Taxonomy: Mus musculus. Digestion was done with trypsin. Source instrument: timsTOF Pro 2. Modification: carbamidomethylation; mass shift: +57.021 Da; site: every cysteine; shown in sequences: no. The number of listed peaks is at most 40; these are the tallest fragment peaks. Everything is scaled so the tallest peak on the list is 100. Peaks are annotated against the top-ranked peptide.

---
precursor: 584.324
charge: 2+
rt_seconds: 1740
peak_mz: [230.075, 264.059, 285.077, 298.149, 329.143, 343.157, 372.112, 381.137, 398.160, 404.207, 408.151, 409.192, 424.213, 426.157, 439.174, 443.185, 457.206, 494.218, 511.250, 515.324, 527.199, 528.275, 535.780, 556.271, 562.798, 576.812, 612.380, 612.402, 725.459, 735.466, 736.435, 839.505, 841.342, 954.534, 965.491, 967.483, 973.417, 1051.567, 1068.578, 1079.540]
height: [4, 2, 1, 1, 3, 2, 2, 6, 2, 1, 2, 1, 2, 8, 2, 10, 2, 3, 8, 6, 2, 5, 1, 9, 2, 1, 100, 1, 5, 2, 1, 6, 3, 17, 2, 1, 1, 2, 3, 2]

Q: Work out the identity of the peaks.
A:
internal ND: 230.075
b3: 329.143
internal DNI: 343.157
b4-NH3: 426.157
b4: 443.185
y4: 515.324
a5: 528.275
b5: 556.271
y5: 612.380
y6: 725.459
y7: 839.505
y8: 954.534
y9-NH3: 1051.567
y9: 1068.578

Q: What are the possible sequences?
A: VNDNIPLNLR [99%]

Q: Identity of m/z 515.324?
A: Assignment for m/z 515.324: y4, i.e. the last 4 residues (LNLR), charge 1+.

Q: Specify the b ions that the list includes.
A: b3, b4 and b5.

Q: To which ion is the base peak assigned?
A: It is y5 at m/z 612.380: the last 5 residues (PLNLR), charge 1+.

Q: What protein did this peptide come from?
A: Fibrinogen beta chain (Fgb, Q8K0E8), residues 177 to 186.